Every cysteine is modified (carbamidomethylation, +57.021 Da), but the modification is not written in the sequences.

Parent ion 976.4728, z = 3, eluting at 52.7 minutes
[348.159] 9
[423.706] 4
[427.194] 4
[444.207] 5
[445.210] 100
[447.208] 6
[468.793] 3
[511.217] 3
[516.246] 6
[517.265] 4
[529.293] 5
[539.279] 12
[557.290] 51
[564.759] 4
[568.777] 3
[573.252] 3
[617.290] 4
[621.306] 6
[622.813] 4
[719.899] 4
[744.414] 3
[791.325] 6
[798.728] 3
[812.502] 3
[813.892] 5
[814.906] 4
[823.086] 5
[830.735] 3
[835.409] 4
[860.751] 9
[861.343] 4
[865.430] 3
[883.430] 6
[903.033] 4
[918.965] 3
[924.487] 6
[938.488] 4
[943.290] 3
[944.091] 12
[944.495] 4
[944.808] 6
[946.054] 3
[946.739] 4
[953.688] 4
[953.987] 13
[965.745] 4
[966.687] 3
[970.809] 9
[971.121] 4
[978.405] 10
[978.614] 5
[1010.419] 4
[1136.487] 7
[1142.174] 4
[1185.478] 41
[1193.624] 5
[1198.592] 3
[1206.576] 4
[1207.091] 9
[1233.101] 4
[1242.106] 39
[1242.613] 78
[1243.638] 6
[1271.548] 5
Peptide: KQELANSSDATLPDRPLS[Phospho]PPLTAPPTM
Confidence: 0.65
Matched peaks: y4 = 445.21, b23++ iso1 = 1242.61, b23++ = 1242.11, y3 = 348.16, precursor-NH3+++ = 970.81, y16-NH3++ = 883.43, b12-NH3++ = 621.31, y5 = 516.25, y9 = 924.49, b15++ = 813.89, b11-NH3++ = 564.76, b22++ = 1206.58, y15++ = 835.41, y4-H2O = 427.19, b23-H2O++ = 1233.10, y6 = 617.29, b17++ = 918.97

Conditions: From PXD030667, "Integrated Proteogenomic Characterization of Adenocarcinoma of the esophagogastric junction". The sample under study is from Homo sapiens. Digestion: trypsin. Source instrument: autoflex.